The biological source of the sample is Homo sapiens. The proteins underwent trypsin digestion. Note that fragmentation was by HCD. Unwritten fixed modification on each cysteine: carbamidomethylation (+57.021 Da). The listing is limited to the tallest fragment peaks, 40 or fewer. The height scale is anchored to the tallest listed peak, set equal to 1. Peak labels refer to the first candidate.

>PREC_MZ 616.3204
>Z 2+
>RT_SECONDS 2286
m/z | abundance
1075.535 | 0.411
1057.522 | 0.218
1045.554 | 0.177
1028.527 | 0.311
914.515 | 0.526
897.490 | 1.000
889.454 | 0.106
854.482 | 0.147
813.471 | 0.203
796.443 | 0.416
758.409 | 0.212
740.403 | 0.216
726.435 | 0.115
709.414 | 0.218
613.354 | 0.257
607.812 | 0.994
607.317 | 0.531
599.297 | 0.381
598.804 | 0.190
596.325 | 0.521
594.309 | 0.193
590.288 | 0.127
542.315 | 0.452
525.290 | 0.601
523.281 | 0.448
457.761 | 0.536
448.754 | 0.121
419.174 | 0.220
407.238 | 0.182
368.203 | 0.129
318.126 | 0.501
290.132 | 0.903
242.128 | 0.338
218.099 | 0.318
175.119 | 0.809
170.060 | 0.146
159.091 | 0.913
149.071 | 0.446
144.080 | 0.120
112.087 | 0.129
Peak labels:
- y1, 175.119
- y4, 542.315
- y5, 613.354
- y6, 726.435
- y7, 813.471
- y7^2+, 407.238
- y8, 914.515
- y8^2+, 457.761
- y9, 1045.554
- y9^2+, 523.281
- b2, 318.126
- b3, 419.174
- b9, 1057.522
- y4-NH3, 525.290
- y5-NH3, 596.325
- y6-NH3, 709.414
- y7-NH3, 796.443
- y8-NH3, 897.490
- y8-H2O^2+, 448.754
- y9-NH3, 1028.527
- a2, 290.132
- precursor-H2O^2+, 607.317
- precursor-NH3^2+, 607.812
- internal PNR, 368.203
- imm R-NH3, 112.087
- imm W, 159.091
Peptide call: WMTSLAPNRR
Certainty: almost certain
Modified residues: none
Formula: C53H86N18O14S
Precursor mass error: -2.4 ppm
Intensity explained: 77%
Cleavages seen: 7 of 9
Observed mass: 1230.626 Da
Order taken from the database: P7-R9